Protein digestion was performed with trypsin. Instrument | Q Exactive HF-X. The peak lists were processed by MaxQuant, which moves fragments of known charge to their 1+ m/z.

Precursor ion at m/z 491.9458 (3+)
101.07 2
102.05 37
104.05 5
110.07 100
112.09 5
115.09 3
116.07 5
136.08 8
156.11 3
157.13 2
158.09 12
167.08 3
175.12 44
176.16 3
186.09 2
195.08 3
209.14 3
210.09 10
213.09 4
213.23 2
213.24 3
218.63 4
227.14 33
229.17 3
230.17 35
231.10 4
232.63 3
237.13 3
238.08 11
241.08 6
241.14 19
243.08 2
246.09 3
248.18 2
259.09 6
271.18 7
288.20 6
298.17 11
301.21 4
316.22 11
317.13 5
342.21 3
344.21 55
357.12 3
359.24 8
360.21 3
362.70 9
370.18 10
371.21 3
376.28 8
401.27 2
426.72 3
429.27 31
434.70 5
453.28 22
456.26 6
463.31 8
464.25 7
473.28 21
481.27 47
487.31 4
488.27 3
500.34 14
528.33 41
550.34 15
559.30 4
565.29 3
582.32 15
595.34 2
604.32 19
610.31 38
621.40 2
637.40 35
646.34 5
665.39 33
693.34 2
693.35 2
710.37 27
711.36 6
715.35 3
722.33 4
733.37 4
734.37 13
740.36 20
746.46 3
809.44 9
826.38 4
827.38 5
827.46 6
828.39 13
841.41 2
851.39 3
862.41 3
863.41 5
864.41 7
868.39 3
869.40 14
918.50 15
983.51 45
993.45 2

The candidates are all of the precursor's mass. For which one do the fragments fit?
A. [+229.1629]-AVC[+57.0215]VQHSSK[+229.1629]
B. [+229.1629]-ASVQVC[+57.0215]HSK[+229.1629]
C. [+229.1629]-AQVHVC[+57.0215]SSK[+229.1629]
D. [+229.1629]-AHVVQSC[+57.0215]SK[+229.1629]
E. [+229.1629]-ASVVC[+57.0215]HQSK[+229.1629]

Option C.

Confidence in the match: 99%
Annotation: 110.07 (H immonium) | 528.33 (b3) | 637.40 (a4) | 230.17 (tag ion) | 665.39 (b4) | 429.27 (b2) | 710.37 (y4) | 550.34 (y3) | 500.34 (a3) | 809.44 (y5) | 463.31 (y2) | 376.28 (y1) | 301.21 (b1) | 101.07 (Q immonium) | 401.27 (a2) | 693.34 (y4-NH3)